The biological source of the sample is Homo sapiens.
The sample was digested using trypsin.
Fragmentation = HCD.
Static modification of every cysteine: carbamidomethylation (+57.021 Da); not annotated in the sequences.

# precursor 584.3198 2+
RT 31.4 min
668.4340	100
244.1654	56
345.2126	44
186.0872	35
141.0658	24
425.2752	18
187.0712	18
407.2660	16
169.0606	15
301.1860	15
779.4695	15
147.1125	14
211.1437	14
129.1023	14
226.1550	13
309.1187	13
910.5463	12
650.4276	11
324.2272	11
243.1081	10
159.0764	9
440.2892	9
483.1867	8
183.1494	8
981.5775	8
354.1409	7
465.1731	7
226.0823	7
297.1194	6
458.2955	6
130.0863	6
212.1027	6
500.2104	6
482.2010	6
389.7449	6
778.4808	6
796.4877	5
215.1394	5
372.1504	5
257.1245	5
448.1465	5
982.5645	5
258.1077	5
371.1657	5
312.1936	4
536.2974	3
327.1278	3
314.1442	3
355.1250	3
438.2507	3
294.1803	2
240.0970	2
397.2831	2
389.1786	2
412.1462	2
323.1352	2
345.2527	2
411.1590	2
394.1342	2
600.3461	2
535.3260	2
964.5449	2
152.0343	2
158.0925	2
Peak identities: 147.11 (y1 +K), 244.17 (y2 +P), 345.21 (y3 +T), 458.30 (y4 +L), 668.43 (y6 +PL), 796.49 (y7 +Q), 981.58 (y9 +AN), 187.07 (b2 +AN[Deamidated]), 258.11 (b3 +A), 372.15 (b4 +N), 500.21 (b5 +Q), 129.10 (y1-H2O), 130.09 (y1-NH3), 226.16 (y2-H2O), 440.29 (y4-H2O), 650.43 (y6-H2O), 778.48 (y7-H2O), 779.47 (y7-NH3), 389.74 (y7-H2O++), 964.54 (y9-NH3), 169.06 (b2-H2O), 240.10 (b3-H2O), 354.14 (b4-H2O), 355.13 (b4-NH3), 482.20 (b5-H2O), 483.19 (b5-NH3), 159.08 (a2), 158.09 (int. AN-CO), 183.15 (int. PL-CO), 186.09 (int. AN), 211.14 (int. PL), 215.14 (int. LT), 243.11 (int. NQ), 294.18 (int. LTP-H2O), 312.19 (int. LTP), 314.14 (int. ANQ), 324.23 (int. PLL), 425.28 (int. PLLT)
Possible identities: {"AN[Deamidated]ANQPLLTPK": 0.90, "ANAN[Deamidated]QPLLTPK": 0.05}
Modifications: deamidation on N2; Calculated mass: 1166.6295 Da; Matched intensity: 77%; Bond coverage: 8 of 10; Taxon: Homo sapiens; Stretches of unproven order: A1-N2, P6-L7